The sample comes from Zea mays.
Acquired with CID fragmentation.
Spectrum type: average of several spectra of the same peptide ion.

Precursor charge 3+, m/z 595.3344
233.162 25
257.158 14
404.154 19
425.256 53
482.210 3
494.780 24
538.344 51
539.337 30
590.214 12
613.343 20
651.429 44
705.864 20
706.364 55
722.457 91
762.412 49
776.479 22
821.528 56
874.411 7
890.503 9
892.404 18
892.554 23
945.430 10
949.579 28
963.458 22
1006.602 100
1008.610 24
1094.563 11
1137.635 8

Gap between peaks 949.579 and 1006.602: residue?
The spacing comes out at 57.023. That corresponds to glycine (G), residue mass 57.021.

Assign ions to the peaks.
233.162 a2, 425.256 y3, 538.344 y4, 651.429 y5, 705.864 y14^2+, 722.457 y6, 762.412 y15^2+, 821.528 y7, 874.411 b9-18, 892.404 b9, 892.554 y8, 945.430 b10-18, 949.579 y9, 963.458 b10, 1006.602 y10, 1137.635 y11

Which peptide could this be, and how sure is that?
1. FLLGESMGGAVALLLHR (0.99)

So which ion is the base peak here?
m/z 1006.602 is identified as y10, representing the last 10 residues (GGAVALLLHR), charge 1+.

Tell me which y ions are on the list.
y3, y4, y5, y6, y7, y8, y9, y10, y11, y14 and y15.

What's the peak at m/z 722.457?
For m/z 722.457, the assignment is y6: the last 6 residues (ALLLHR), charge 1+.

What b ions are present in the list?
b9 and b10.